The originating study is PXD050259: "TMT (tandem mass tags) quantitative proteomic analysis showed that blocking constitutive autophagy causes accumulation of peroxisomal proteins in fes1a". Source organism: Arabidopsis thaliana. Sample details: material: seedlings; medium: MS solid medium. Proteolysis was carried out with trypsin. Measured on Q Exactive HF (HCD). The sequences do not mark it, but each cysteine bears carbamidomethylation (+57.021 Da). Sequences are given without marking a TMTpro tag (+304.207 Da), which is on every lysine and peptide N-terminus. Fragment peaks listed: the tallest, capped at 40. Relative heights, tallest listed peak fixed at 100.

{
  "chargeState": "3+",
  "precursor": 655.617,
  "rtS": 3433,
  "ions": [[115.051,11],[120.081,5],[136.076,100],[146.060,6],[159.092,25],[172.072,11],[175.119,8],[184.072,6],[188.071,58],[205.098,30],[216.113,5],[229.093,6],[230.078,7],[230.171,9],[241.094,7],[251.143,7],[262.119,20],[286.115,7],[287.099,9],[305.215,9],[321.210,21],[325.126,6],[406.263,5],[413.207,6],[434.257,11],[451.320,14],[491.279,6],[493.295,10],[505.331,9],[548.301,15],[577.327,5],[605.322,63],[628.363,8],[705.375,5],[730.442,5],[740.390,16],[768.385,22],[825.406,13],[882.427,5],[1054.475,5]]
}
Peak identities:
205.098  y(1)
262.119  y(2)
434.257  b(1)
491.279  b(2)
548.301  b(3)
605.322  b(4)
768.385  b(5)
825.406  b(6)
882.427  b(7)
1054.475  b(9)
406.263  a(1)
577.327  a(4)
740.390  a(5)
115.051  int GG
172.072  int GGG
229.093  int GGGG
230.078  int GGD
287.099  int GGGD
136.076  Y immonium
159.092  W immonium
305.215  tag ion
Sequences that fit:
  EGGGYGGGDGGSYGGGGGGW (almost certain)
Modifications: only the fixed ones | Calculated monoisotopic mass: 1963.8257 Da | Backbone bonds with an ion: 10 of 19